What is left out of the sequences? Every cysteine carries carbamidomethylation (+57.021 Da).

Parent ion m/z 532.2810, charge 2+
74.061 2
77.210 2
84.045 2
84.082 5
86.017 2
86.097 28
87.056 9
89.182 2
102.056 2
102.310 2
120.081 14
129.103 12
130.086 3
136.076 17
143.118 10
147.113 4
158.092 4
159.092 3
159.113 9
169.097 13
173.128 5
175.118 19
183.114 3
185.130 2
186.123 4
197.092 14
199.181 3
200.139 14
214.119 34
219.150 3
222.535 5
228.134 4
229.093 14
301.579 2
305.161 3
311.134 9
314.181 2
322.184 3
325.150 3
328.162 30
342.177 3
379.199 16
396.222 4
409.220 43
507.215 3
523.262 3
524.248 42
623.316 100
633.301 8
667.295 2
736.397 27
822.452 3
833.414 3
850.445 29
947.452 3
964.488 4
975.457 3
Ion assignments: 175.12 y(1) +R, 322.18 y(2) +F, 409.22 y(3) +S, 524.25 y(4) +N(deam), 623.32 y(5) +V, 736.40 y(6) +I, 850.45 y(7) +N, 964.49 y(8) +N, 214.12 b(2) +VN, 328.16 b(3) +N, 158.09 y(1)-17, 305.16 y(2)-17, 507.22 y(4)-17, 833.41 y(7)-17, 947.45 y(8)-17, 197.09 b(2)-17, 311.13 b(3)-17, 186.12 a(2), 200.14 int NI-28, 228.13 int NI, 229.09 int NN, 342.18 int NNI, 86.10 imm. L/I, 87.06 imm. N, 120.08 imm. F
What it could be:
1. VNNIVN(deam)SFR [almost certain]
Modified residues: deamidation on N6
Formula: C46H74N14O15
Calculated mass: 1062.5458 Da
Error: +1.5 ppm
Intensity explained: 74%
Backbone bonds with an ion: 8 of 8
Observed mass: 1062.547 Da
Order not shown by the fragments: none

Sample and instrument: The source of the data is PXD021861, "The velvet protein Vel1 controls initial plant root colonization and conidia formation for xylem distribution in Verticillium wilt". Taxonomy: Verticillium dahliae JR2. Conditions of this sample: strain: JR2; material: mycelium; medium: potato dextrose medium; time: 72 h growth; extract: GFP-Trap affinity pull-down. Digestion of the proteins employed trypsin. Mass spectrometer used: Q Exactive HF. Charge deconvolution was applied to those fragments whose charge was readable.